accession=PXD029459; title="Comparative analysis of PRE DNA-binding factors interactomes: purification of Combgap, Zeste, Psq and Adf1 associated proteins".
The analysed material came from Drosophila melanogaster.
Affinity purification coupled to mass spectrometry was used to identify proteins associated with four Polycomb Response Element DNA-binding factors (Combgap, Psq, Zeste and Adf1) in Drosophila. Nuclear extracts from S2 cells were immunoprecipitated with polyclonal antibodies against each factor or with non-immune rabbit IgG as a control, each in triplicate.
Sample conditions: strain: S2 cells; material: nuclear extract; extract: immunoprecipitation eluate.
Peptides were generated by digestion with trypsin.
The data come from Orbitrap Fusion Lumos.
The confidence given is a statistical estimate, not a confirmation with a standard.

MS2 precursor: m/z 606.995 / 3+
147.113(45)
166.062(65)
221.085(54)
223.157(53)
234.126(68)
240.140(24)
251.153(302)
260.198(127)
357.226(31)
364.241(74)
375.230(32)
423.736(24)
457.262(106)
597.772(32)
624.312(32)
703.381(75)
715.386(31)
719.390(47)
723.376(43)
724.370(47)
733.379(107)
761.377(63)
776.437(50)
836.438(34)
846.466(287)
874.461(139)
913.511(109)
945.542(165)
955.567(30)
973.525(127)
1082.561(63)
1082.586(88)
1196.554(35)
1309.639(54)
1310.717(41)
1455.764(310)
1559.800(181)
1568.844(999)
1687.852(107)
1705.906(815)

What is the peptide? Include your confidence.
IHLGNTTHVLTEQDLK
Est. probability: 99%
Lower-ranked matches: none

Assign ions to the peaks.
  147.113 y1
  260.198 y2
  375.230 y3
  733.379 y6
  846.466 y7
  423.736 y7^2+
  945.542 y8
  1082.586 y9
  1455.764 y13
  1568.844 y14
  1705.906 y15
  251.153 b2
  364.241 b3
  874.461 b8
  973.525 b9
  1559.800 b14
  719.390 b7-18
  223.157 a2